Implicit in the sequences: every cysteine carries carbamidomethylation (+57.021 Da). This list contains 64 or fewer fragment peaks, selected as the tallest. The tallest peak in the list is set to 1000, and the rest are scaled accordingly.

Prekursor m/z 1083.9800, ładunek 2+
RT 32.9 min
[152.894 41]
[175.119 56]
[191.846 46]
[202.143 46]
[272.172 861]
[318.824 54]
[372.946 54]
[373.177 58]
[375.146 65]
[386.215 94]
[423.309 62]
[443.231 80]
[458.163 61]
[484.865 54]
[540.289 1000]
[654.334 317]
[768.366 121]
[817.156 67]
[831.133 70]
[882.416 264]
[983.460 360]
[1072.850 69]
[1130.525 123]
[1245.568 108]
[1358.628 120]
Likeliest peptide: LN[Deamidated]SQDSYNNFTNNNPGNPR
How sure: 55%
Close rivals: LNSQ[Deamidated]DSYNNFTNNNPGNPR - 25%; LNSQDSYNNFTNNNPGNPR with an M+1 precursor - 15%; LNSQDSYNN[Deamidated]FTNNNPGNPR - 5%
Protein: BCAS3 microtubule associated cell migration factor (BCAS3, Q9H6U6)
Location: 498-516
Species: Homo sapiens
Fragment assignments for the first candidate: 540.289: y5, 272.172: y2, 983.460: y9, 654.334: y6, 882.416: y8, 1130.525: y10, 768.366: y7, 1358.628: y12, 386.215: y3, 443.231: y4, 175.119: y1

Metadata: organism=Homo sapiens. The proteins were cleaved with trypsin. How were the ions fragmented? By HCD.